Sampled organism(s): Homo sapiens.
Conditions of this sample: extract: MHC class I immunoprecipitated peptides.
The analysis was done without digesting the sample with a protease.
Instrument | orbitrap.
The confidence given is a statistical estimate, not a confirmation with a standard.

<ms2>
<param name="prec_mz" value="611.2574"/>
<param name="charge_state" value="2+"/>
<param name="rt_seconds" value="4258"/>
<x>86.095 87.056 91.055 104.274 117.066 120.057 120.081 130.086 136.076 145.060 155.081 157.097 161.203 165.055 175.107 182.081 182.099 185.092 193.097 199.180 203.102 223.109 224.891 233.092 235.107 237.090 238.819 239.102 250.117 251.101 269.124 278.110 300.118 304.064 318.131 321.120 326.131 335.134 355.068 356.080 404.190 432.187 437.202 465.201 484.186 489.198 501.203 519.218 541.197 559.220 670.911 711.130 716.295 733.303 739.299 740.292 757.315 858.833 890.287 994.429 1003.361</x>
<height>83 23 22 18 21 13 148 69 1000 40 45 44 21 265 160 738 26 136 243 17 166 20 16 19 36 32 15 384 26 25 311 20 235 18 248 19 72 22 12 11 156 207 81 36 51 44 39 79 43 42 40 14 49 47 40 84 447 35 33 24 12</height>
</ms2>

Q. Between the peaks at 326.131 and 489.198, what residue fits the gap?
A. For a gap of 163.067, the match is tyrosine (Y), with residue mass 163.063.

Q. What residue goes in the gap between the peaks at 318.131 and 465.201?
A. The difference is 147.070, which corresponds to phenylalanine (F), residue mass 147.068.

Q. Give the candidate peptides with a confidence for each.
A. TTDFPGNYSGY [99%]

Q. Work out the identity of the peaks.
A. 87.056 [N immonium]; 117.066 [internal SG-CO]; 120.081 [F immonium]; 136.076 [Y immonium]; 145.060 [internal SG]; 155.081 [internal PG]; 175.107 [a2]; 182.081 [y1]; 185.092 [b2-H2O]; 203.102 [b2]; 223.109 [internal YS-CO]; 233.092 [internal YS-H2O]; 239.102 [y2]; 251.101 [internal YS]; 269.124 [internal PGN]; 300.118 [b3-H2O]; 318.131 [b3]; 326.131 [y3]; 335.134 [internal GNY]; 432.187 [internal PGNY]; 437.202 [a4]; 465.201 [b4]; 489.198 [y4]; 519.218 [internal PGNYS]; 716.295 [b7-NH3]; 739.299 [y7-H2O]; 740.292 [y7-NH3]; 757.315 [y7]

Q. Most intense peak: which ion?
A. The annotation at m/z 136.076 is Y immonium, which stands for the immonium ion of tyrosine.

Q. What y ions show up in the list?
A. y1, y2, y3, y4 and y7.

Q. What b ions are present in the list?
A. b2, b3 and b4.